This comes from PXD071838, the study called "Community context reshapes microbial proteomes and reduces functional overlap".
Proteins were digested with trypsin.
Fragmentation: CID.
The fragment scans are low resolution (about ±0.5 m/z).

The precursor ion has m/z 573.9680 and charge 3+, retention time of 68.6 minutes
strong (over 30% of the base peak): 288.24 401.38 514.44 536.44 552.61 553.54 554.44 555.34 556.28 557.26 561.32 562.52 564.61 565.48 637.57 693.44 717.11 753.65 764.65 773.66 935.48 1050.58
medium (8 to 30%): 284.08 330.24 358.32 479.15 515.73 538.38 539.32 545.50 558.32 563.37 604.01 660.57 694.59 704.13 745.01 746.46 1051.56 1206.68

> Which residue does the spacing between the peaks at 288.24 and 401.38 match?
Gap: 113.14 | Match: leucine or isoleucine (L/I) | Residue mass: 113.08

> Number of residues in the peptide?
Its length is 16 residues.

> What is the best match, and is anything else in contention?
TLDYAEAGDNVGILLR (near certain)

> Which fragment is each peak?
288.24 y2+, 330.24 b3+, 401.38 y3+, 479.15 y9++, 514.44 y4+, 604.01 b12++, 660.57 b13++, 693.44 b6+, 694.59 b6+ isotope, 717.11 b14++, 746.46 b7-H2O+, 753.65 y14++, 764.65 b15-H2O++ or b7+, 773.66 b15++, 1050.58 b10+, 1051.56 b10+ isotope, 1206.68 b12+

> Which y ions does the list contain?
y2, y3, y4, y9 and y14.

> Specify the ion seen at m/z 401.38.
Identity of m/z 401.38: y3+ - the last 3 residues (LLR), charge 1+.

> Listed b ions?
b3, b6, b10, b12, b13, b14 and b15.

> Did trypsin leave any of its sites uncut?
There are none.